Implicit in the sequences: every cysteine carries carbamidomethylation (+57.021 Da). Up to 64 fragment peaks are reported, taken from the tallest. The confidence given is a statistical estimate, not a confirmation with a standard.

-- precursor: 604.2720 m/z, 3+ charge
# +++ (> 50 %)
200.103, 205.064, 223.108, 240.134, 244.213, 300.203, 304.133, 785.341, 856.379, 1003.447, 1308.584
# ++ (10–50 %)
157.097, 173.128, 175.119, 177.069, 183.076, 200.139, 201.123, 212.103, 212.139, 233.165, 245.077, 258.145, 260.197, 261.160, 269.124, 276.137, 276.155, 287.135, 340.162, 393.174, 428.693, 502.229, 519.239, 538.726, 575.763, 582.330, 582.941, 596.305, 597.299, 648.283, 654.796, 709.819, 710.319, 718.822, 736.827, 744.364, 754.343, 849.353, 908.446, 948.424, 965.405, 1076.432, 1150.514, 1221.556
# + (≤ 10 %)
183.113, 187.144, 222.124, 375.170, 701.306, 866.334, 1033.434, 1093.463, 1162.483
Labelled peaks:
276.155 y2 +EK
519.239 y4 +NE
648.283 y5 +E
785.341 y6 +H
393.174 y6++
856.379 y7 +A
428.693 y7++
1003.447 y8 +F
502.229 y8++
1150.514 y9 +F
575.763 y9++
1221.556 y10 +A
1308.584 y11 +S
654.796 y11++
718.822 y12++ +Q
754.343 y13++ +A
205.064 b2 +M(+15.99)G
304.133 b3 +V
375.170 b4 +A
258.145 y2-H2O
709.819 y12-H2O++
710.319 y12-NH3++
240.134 b3-CH4SO
597.299 b7-CH4SO
744.364 b8-CH4SO
177.069 a2
276.137 a3
582.941 parent-CH4SO+++
157.097 GV internal
200.103 AQ internal
269.124 AQS-H2O internal
287.135 AQS internal
Top hit: M(+15.99)GVAQSAFFAHENEEK
Confidence: very strong
Modified residues: oxidation on M1
Formula: C78H115N21O27S
Theoretical neutral mass: 1809.7992 Da
Error: -2.8 ppm
Matched intensity: 63%
Cleavages seen: 12 of 15
Source protein: Actin, putative (EHI_048630, C4M2X6)
Residues: 328-343
Protein's organism: Entamoeba histolytica

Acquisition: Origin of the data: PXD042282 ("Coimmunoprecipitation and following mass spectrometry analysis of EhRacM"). Sampled organism(s): Entamoeba histolytica HM-1:IMSS. Conditions of this sample: strain: HM-1:IMSS; material: trophozoites; genotype: empty vector (pEhEx-HA mock); treatment: DSP crosslinking; medium: BIS medium; extract: anti-HA co-immunoprecipitation eluate. The proteins were cleaved with trypsin. Instrument | Orbitrap Fusion Lumos.